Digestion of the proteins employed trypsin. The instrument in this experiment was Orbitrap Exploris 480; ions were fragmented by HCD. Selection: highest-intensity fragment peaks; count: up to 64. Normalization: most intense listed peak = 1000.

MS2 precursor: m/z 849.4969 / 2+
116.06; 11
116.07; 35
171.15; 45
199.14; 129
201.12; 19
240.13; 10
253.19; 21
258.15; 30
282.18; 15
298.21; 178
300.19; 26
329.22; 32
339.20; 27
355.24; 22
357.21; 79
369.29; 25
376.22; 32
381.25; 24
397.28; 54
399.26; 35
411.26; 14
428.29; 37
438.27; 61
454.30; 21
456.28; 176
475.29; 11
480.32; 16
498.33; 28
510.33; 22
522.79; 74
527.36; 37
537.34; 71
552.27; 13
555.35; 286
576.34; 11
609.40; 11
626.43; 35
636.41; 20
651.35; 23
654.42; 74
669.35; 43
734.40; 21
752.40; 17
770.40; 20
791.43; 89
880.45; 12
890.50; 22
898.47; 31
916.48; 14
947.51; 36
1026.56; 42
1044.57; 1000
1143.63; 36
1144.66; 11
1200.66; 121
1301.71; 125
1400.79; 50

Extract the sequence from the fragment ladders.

The precursor, m/z 849.4969 with charge state 2+, has neutral mass 1696.979 Da.

From a start of water plus a proton (19.018), the y ions read from the C-terminal end:
y ion 376.22: +357.20 = a stretch of undetermined residues
y ion 475.29: +99.07 = V
y ion 576.34: +101.05 = T
y ion 734.40: +158.06 = tentatively A + S, or G + T, order unknown
y ion 791.43: +57.03 = G
y ion 890.50: +99.07 = V
y ion 947.51: +57.01 = G
y ion 1044.57: +97.06 = P
y ion 1143.63: +99.06 = V
y ion 1200.66: +57.03 = G
y ion 1301.71: +101.05 = T
y ion 1400.79: +99.08 = V
Delta mass, final y ion to intact peptide (MH+): 297.20 = a stretch of undetermined residues

The b-ion series, read from the N-terminus, with a start of 1.007 (one proton):
b2 199.14: +198.13 = a gap consistent with V + V
b3 298.21: +99.07 = V
b4 397.28: +99.07 = V
b5 498.33: +101.05 = T
b6 555.35: +57.02 = G
b7 654.42: +99.07 = V

Reading, N- to C-terminus: {198.13}VVTGVPGVG{158.06}TV{357.20} (unresolved stretches are given as masses).

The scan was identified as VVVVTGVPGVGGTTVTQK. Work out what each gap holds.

VV weighs 198.137, for the gap of 198.13.
GT weighs 158.069, for the gap of 158.06.
TQK weighs 357.201, for the gap of 357.20.
Calculated mass 1696.972 Da; observed 1696.979 Da.

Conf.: secure, 99%
Assigned peaks:
a2+	171.15
b2+	199.14
int. VT	201.12
y2-NH3+	258.15
int. VVT-H2O	282.18
b3+	298.21
int. VVT	300.19
int. VVTG	357.21
a4+	369.29
y3+	376.22
b4+	397.28
int. VVVT	399.26
y4+	475.29
b5-H2O+	480.32
b5+	498.33
y11++	522.79
a6+	527.36
b6-H2O+	537.34
b6+	555.35
y5+	576.34
a7+	626.43
b7-H2O+	636.41
y14++	651.35
b7+	654.42
y7+	734.40
y8+	791.43
y9+	890.50
y10+	947.51
y11-H2O+	1026.56
y11+	1044.57
y12+	1143.63
y13+	1200.66
y14+	1301.71
y15+	1400.79